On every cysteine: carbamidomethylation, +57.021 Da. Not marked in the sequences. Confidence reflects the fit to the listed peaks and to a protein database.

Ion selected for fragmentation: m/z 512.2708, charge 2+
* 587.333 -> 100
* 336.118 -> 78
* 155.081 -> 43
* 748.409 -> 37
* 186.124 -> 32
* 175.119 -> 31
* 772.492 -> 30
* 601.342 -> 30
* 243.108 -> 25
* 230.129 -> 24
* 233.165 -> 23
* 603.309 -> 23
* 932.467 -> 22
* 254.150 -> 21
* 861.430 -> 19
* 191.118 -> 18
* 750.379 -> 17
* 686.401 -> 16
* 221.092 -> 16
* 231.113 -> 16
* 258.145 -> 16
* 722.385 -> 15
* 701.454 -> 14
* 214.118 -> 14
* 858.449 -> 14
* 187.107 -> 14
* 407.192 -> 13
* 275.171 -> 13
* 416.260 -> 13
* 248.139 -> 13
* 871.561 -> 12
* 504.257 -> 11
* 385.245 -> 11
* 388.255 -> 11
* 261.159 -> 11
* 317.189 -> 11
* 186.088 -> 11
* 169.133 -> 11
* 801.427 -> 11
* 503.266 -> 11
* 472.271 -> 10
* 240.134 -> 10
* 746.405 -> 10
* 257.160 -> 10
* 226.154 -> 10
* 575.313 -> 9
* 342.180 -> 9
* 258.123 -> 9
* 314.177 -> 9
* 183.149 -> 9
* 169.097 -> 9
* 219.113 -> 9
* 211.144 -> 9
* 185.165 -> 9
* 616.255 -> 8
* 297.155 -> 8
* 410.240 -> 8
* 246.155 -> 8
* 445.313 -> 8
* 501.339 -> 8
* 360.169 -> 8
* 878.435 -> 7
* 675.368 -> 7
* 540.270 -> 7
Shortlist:
1. QFFGQVAAR: 0.99
Modifications: none; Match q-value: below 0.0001; Source protein: Efflux transporter, RND family, MFP subunit (SPO0920, Q5LUY2); Protein's organism: Ruegeria pomeroyi; Neutral mass: 1022.527 Da
Fragment ions:
mz,ion
175.12,y1
246.16,y2
317.19,y3
416.26,y4
601.34,y6
748.41,y7
258.12,b2-H2O
248.14,a2
503.27,prec-H2O++
Likely interfering peptide: YGDVPIMAR, charge 2, m/z 511.26; its peaks: b2 221.09, b3 336.12, y5 587.33, y6 686.40, y7 801.43, y8 858.45

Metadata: Organisms in this study: Alteromonas macleodii and Ruegeria pomeroyi DSS-3. Sample conditions: strain: DSS-3; material: cells; medium: acetate. Protease used: trypsin. Instrument of acquisition: Orbitrap Fusion.